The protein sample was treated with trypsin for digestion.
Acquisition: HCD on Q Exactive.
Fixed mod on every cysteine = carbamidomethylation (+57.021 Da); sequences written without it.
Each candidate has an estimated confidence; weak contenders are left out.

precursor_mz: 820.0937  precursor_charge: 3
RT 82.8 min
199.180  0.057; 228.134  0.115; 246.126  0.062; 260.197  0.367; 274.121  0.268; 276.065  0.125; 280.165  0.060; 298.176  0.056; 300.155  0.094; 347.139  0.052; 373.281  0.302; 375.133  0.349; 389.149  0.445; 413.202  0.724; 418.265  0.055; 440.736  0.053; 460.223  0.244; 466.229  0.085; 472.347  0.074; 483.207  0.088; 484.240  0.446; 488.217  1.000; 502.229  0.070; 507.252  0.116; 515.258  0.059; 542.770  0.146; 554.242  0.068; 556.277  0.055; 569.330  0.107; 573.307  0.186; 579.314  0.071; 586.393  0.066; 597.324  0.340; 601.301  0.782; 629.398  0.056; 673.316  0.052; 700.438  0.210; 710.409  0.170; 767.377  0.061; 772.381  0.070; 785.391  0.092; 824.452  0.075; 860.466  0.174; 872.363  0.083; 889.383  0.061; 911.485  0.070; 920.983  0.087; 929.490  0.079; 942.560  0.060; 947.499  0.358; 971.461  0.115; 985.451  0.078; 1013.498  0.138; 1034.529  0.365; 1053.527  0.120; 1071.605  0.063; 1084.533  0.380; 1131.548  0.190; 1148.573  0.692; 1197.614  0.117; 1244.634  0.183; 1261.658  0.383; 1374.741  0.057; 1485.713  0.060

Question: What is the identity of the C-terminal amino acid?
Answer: Lysine, i.e. K.

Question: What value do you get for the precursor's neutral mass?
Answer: 2457.259 Da; that is (m/z − 1.00728) times 3.

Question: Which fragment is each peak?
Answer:
260.197,y2
373.281,y3
472.347,y4
586.393,y5
700.438,y6
860.466,y7
947.499,y8
1034.529,y9
1148.573,y10
1261.658,y11
1374.741,y12
929.490,y17 2+
274.121,b2
389.149,b3
488.217,b4
601.301,b5
785.391,b7
1013.498,b9
1084.533,b10
1197.614,b11
1131.548,y10-NH3
1244.634,y11-NH3
920.983,y17-NH3 2+
767.377,b7-H2O
246.126,a2
460.223,a4
573.307,a5
228.134,LN internal
276.065,CD internal
280.165,IPS-H2O internal
298.176,IPS internal
300.155,LDA internal
375.133,CDV internal
413.202,PSLD internal
484.240,PSLDA internal
597.324,PSLDAI internal

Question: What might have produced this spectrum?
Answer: ICDVIPSLDAILNSSCNNVILK (prob. 99%)

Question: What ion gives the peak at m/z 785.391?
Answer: The signal at m/z 785.391 corresponds to b7, namely the first 7 residues (ICDVIPS), charge 1+.

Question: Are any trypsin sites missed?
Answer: No.

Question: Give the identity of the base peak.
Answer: Assignment for m/z 488.217: b4, i.e. the first 4 residues (ICDV), charge 1+.